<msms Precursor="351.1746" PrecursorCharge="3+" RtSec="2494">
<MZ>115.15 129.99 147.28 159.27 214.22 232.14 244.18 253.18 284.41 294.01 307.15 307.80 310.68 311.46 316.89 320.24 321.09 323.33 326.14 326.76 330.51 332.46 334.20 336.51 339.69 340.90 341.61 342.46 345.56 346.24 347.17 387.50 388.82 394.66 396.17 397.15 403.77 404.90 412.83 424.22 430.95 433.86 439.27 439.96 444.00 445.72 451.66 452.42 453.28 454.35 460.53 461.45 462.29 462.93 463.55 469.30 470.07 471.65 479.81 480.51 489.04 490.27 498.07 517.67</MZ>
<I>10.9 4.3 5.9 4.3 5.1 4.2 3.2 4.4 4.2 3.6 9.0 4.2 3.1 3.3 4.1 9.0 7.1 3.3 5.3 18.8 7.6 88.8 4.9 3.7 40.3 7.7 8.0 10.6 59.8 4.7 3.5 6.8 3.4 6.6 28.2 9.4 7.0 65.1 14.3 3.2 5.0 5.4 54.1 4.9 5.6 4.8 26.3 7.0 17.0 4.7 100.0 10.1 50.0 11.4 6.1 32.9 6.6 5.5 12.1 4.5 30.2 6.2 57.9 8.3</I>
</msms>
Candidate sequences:
1. MNQESTTIK, probability 50%
Observed mass: 1050.502 Da
Assignments: 460.53: y8++, 345.56: precursor-H2O+++, 462.29: y4, 339.69: y6++, 453.28: b8++

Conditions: In terms of species, the sample is from Homo sapiens. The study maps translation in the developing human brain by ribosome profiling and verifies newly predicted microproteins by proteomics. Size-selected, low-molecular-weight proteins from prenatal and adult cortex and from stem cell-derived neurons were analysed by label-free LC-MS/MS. Recorded for this sample: material: neurons. Peptides were produced with trypsin as the protease. MS instrument: LTQ Orbitrap Velos | fragmentation: CID. The fragment scans are low resolution (about ±0.5 m/z).